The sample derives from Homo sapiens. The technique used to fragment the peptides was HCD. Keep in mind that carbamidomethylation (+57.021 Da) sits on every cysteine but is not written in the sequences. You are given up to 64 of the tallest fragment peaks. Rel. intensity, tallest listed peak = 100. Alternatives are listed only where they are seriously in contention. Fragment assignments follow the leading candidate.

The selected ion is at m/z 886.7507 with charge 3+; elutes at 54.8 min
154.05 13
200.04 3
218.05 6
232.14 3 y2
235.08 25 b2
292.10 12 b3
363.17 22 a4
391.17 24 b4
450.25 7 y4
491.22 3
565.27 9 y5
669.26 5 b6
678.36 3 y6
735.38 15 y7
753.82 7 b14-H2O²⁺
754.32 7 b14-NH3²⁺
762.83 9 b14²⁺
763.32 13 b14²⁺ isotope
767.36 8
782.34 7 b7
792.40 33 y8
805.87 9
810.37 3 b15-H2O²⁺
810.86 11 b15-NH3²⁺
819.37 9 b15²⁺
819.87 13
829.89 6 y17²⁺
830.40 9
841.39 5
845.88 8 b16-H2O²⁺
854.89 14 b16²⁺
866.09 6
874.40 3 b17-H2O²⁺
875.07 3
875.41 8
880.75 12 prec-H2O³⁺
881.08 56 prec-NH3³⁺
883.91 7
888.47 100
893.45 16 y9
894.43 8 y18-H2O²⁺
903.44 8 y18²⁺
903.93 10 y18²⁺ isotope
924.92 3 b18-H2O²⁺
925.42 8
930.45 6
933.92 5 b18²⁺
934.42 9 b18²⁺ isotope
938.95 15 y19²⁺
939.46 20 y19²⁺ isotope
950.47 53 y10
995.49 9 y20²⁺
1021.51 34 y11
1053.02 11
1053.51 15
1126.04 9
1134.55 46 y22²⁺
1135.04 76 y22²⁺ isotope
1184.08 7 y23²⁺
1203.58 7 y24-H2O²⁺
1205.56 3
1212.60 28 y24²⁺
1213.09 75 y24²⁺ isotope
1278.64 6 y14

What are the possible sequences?
SM[+15.9949]GVYDIAFHQDGSLAGTGGLDAFGR
Confidence in the match: 0.99

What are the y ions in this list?
y2, y4, y5, y6, y7, y8, y9, y10, y11, y14, y17, y18, y19, y20, y22, y23 and y24.

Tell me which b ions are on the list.
b2, b3, b4, b6, b7, b14, b15, b16 and b18.

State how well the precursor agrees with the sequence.
Against the calculated m/z of 886.7466, the error is +4.6 ppm.

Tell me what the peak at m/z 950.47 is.
m/z 950.47 represents y10, namely the last 10 residues (GTGGLDAFGR), charge 1+.